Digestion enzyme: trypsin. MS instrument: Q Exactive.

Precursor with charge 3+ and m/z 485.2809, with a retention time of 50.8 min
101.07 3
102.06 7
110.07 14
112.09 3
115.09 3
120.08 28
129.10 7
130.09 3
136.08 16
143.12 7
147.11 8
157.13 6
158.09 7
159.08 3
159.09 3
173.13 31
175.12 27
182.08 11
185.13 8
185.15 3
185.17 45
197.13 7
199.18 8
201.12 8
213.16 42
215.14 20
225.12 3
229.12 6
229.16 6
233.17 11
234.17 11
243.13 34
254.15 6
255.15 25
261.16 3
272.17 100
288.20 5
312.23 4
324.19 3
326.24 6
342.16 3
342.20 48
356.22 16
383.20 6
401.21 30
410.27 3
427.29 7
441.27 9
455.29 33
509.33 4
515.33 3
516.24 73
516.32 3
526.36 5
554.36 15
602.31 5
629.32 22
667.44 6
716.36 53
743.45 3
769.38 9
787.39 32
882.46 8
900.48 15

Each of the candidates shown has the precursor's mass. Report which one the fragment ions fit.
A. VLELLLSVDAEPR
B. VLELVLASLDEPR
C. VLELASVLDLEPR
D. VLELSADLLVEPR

Final answer: B, VLELVLASLDEPR.

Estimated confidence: 0.99
Annotation: y1 at 175.12; y2 at 272.17; y3 at 401.21; y4 at 516.24; y5 at 629.32; y6 at 716.36; y7 at 787.39; y8 at 900.48; b2 at 213.16; b3 at 342.20; b4 at 455.29; b5 at 554.36; b6 at 667.44; y1-17 at 158.09; y2-17 at 255.15; y3-18 at 383.20; y7-18 at 769.38; y8-18 at 882.46; b3-18 at 324.19; a2 at 185.17; a4 at 427.29; a5 at 526.36; int. LA-28 at 157.13; int. AS at 159.08; int. SL-28 at 173.13; int. LA at 185.13; int. SL at 201.12; int. LE-28 at 215.14; int. LE-18 at 225.12; int. LD at 229.12; int. LE at 243.13; int. LVL at 326.24; int. LEL at 356.22; imm(E) at 102.06; imm(R-17) at 112.09